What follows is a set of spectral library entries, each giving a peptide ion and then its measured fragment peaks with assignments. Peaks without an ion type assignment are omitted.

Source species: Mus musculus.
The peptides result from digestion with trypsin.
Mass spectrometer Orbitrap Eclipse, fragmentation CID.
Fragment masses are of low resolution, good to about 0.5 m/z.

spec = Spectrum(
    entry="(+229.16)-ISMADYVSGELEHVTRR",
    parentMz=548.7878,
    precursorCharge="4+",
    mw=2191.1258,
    mz=np.array([428.45, 455.90, 482.60, 505.39, 520.77, 561.26, 562.33, 577.12, 592.43, 632.33, 641.97, 723.49, 747.31, 748.42, 781.03, 816.52, 910.61]),
    int=np.array([744, 1482, 1484, 1565, 1029, 758, 122, 404, 10000, 601, 3667, 1231, 2184, 379, 1387, 302, 1953]),
    ion=["y11^3", "y7^2 or b6^2", "y12^3", "b7^2", "y8^2", "b3", "b3 iso1", "b9^2", "y10^2", "b4", "y11^2 or b10^2", "y12^2", "b5", "b5 iso1", "y13^2", "y14^2", "y7 or b6"]
)
Confidence in the match: 0.99

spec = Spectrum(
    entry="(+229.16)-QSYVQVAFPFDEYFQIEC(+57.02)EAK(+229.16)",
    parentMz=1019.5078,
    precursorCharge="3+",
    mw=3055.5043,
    mz=np.array([376.31, 447.32, 503.29, 576.45, 608.29, 707.35, 736.43, 737.55, 835.40, 836.46, 847.39, 865.41, 866.46, 934.44, 935.43, 953.36, 976.46, 978.60, 987.53, 1005.45, 1006.57, 1040.09, 1097.05, 1106.39, 1152.56, 1153.59, 1253.72]),
    int=np.array([6108, 1887, 1031, 1382, 645, 1604, 3210, 819, 1837, 690, 828, 5820, 2185, 3213, 2312, 6860, 745, 3750, 1132, 4919, 1895, 1324, 9790, 1393, 10000, 8569, 1379]),
    ion=["y1", "y2", "b7^2", "y3", "b3", "b4", "y4", "y4 iso1", "b5", "b5 iso1", "y5-H2O", "y5", "y5 iso1", "b6", "b6 iso1", "y13^2", "b14^2", "y6", "b7-H2O", "b7", "b7 iso1", "b15^2", "b16^2", "y7", "b8", "b8 iso1", "y8"]
)
Confidence in the match: 0.99